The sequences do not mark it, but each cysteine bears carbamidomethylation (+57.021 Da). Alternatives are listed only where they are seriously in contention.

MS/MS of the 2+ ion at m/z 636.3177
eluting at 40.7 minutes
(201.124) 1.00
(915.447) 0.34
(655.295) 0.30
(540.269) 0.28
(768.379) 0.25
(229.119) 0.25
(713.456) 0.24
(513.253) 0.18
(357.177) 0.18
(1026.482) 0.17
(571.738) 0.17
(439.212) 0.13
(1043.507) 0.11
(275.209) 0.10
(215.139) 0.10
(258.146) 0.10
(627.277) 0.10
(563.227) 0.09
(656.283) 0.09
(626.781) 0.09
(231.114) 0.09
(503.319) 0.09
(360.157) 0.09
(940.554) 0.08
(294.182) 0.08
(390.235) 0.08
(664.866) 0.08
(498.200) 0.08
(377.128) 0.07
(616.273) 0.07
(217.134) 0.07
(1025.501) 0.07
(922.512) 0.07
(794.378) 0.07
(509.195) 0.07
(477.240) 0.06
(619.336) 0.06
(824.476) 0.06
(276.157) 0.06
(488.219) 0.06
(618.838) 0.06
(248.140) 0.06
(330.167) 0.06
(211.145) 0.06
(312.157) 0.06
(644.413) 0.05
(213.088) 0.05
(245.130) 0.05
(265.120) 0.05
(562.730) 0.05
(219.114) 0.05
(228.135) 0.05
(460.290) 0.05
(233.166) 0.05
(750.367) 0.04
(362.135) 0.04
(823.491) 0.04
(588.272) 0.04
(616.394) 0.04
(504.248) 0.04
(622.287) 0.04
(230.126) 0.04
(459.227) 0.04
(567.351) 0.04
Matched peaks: 201.124 -> a2, 229.119 -> b2, 258.146 -> y2-H2O, 265.120 -> internal-TY, 276.157 -> y2, 312.157 -> internal-IDT-H2O, 330.167 -> internal-IDT, 357.177 -> b3, 504.248 -> b4, 513.253 -> y8-H2O^2+, 540.269 -> y4, 655.295 -> y5, 750.367 -> y6-H2O, 768.379 -> y6, 915.447 -> y7, 1025.501 -> y8-H2O, 1026.482 -> y8-NH3, 1043.507 -> y8
Peptide call: DIQFIDTYEK - probable, 90%
Elemental formula: C58H86N12O20; Cleavages seen: 6 of 9; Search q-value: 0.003; Protein's organism: Galleria mellonella; Neutral mass: 1270.621 Da; Cleavage: one end was not made by the enzyme; Stretches of unproven order: D1-I2, T7-Y8, E9-K10

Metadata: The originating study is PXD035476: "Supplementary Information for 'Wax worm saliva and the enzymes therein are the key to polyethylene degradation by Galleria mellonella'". This sample is of Galleria mellonella origin. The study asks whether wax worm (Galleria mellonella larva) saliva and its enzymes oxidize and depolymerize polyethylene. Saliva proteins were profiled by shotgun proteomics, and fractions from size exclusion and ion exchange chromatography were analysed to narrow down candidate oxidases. Sample details: material: saliva; time: larva; medium: beeswax. Protein cleavage by trypsin. MS/MS acquired on Q Exactive HF.